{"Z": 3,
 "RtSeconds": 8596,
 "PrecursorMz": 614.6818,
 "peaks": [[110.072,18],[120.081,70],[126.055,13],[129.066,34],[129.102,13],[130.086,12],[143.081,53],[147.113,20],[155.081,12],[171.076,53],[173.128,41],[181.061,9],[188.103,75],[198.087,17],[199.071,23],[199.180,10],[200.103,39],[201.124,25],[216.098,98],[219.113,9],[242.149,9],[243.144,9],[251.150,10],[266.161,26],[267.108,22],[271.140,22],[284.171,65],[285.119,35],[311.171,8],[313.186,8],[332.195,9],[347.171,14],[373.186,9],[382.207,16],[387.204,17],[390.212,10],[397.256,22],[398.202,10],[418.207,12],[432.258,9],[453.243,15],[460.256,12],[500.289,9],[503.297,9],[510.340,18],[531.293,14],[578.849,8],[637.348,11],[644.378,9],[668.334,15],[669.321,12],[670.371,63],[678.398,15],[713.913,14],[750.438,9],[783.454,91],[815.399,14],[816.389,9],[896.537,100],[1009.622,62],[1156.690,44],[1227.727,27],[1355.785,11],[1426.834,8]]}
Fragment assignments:
110.072  H immonium
120.081  F immonium
129.066  AG internal
129.102  y(1)-H2O
130.086  y(1)-NH3
143.081  AA internal
147.113  y(1)
173.128  SL-CO internal
188.103  a(2)
198.087  b(2)-H2O
199.071  b(2)-NH3
200.103  AGA internal
201.124  SL internal
216.098  b(2)
219.113  AF internal
242.149  LAG internal
251.150  LH internal
266.161  y(2)-H2O
271.140  AGAA internal
284.171  y(2)
285.119  b(3)-H2O
313.186  LAGA internal
332.195  AFL internal
347.171  GAAF internal
387.204  LLC(+57.02) internal
397.256  y(3)
398.202  b(4)-H2O
500.289  LLLC(+57.02) internal
510.340  y(4)
578.849  y(9)++
668.334  b(8)-H2O
669.321  b(8)-NH3
670.371  y(5)
678.398  y(12)++
713.913  y(13)++
783.454  y(6)
815.399  b(9)-H2O
816.389  b(9)-NH3
896.537  y(7)
1009.622  y(8)
1156.690  y(9)
1227.727  y(10)
1355.785  y(12)
1426.834  y(13)
Putative peptide: NTSLAGAAFLLLC(+57.02)LLHK (very high, 99%)
Modified residues: carbamidomethylation on C13
Chemical formula: C84H140N22O22S
Calculated monoisotopic mass: 1841.0233 Da
Precursor mass error: +0.1 ppm
Matched intensity: 83%
Measured neutral mass: 1841.024 Da

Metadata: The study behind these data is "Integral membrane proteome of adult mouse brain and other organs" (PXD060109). Species: Mus musculus. The sample: genotype: wild type; material: bladder; extract: integral membrane fraction (carbonate-extracted); time: adult. Proteolysis was carried out with trypsin.